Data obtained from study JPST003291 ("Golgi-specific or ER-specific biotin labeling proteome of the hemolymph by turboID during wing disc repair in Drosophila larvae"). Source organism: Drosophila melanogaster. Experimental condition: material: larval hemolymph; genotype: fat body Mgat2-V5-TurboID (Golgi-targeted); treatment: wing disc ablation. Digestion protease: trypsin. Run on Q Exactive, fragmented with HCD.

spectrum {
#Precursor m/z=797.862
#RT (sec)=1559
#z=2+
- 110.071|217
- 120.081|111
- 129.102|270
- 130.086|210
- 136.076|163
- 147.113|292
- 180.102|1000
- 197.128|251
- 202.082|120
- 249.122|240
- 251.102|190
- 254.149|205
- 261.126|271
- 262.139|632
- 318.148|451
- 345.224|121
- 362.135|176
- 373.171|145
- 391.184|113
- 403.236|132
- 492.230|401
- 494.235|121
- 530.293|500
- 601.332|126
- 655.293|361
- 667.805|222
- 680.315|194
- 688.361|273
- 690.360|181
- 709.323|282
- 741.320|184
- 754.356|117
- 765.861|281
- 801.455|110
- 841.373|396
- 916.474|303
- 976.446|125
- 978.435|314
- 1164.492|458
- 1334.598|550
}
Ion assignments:
y1 +K: 147.113
y2 +D: 262.139
y3 +E: 391.184
y4 +T: 492.230
y5 +Y: 655.293
y6 +W: 841.373
y7 +H: 978.435
y9 +GE: 1164.492
y11 +GL: 1334.598
y11^2+: 667.805
y12^2+ +M(+15.99): 741.320
b2 +LM(+15.99): 261.126
b3 +G: 318.148
b7: 754.356
y1-H2O: 129.102
y1-NH3: 130.086
y3-H2O: 373.171
y12-CH4SO^2+: 709.323
b2-CH4SO: 197.128
b3-CH4SO: 254.149
b7-CH4SO: 690.360
prec-CH4SO^2+: 765.861
imm H: 110.071
imm Y: 136.076
Likeliest peptide: LM(+15.99)GLGEHWYTEDK - 99%
Mods: oxidation on M2; Chemical formula: C71H103N17O23S; Intensity explained: 64%; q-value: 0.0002; Protein's organism: Drosophila melanogaster; Residues the ladder does not order: G5-E6